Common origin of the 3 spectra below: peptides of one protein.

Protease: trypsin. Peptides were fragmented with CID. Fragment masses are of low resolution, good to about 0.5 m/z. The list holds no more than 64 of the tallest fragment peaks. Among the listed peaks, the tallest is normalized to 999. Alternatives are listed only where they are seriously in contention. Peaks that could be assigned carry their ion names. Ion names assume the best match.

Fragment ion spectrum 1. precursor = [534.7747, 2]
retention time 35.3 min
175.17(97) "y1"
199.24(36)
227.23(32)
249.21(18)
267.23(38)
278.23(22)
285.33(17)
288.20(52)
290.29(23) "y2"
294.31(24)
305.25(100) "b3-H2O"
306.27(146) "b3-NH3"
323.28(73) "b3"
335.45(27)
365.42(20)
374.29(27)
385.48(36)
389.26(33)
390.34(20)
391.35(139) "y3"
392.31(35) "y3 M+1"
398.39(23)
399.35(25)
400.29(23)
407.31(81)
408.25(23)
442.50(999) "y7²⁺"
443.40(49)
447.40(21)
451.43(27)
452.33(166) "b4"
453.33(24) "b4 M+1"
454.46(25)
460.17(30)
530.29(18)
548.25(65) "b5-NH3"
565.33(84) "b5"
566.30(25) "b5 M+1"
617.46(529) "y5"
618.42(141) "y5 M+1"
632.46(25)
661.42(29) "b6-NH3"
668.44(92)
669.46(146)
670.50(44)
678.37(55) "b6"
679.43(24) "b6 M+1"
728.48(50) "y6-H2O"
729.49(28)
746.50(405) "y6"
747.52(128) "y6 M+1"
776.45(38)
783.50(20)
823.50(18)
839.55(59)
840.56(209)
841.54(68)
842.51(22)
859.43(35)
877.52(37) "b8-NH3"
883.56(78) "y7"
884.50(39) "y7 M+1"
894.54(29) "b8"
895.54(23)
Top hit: ANHEILTDR
Conf.: 99%

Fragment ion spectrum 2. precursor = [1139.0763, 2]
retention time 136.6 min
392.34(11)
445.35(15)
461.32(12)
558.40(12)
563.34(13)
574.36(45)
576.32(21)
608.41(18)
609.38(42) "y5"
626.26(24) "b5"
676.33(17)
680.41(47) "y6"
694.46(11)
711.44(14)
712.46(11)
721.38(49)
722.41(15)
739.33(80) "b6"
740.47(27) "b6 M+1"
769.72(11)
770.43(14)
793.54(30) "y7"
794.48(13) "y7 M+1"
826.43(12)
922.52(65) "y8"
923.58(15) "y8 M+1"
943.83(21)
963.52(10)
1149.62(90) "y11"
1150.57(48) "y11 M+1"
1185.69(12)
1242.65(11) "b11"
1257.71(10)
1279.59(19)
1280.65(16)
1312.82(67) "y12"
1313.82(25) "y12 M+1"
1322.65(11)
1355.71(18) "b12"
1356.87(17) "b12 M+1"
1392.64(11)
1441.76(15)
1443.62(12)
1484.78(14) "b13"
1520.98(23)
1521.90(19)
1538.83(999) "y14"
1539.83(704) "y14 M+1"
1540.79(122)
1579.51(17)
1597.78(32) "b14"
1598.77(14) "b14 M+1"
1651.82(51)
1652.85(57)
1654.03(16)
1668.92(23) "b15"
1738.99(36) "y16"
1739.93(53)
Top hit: LYDFSLPEYGGIEIASFDLK
Conf.: 99%

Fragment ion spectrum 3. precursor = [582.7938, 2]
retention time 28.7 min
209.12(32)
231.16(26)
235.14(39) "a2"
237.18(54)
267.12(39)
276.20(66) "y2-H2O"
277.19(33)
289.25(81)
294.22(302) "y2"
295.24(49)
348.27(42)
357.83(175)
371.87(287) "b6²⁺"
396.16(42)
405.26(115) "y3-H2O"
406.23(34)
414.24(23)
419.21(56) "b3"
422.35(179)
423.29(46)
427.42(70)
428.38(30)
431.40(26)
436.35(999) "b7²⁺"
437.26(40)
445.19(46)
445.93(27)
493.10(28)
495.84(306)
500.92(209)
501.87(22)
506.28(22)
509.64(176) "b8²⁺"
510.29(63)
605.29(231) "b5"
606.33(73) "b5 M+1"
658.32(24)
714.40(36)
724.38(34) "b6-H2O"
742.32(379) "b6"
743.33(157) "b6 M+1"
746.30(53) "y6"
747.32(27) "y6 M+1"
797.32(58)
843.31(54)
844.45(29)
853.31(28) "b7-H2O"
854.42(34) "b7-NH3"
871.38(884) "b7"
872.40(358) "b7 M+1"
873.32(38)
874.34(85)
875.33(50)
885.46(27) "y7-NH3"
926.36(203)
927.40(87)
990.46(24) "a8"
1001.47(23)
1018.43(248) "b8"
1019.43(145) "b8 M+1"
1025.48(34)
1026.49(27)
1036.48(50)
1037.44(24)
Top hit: YVRGEHEFK
Conf.: 99%

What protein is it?
Restriction endonuclease type I HsdR N-terminal domain-containing protein (Bd2673, Q6MJU5, Bdellovibrio bacteriovorus).

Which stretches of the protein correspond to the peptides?
LYDFSLPEYGGIEIASFDLK (130-149), YVRGEHEFK (212-220), ANHEILTDR (221-229).

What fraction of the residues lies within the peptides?
Residues covered: 38; residues in the protein: 305; coverage: 12%.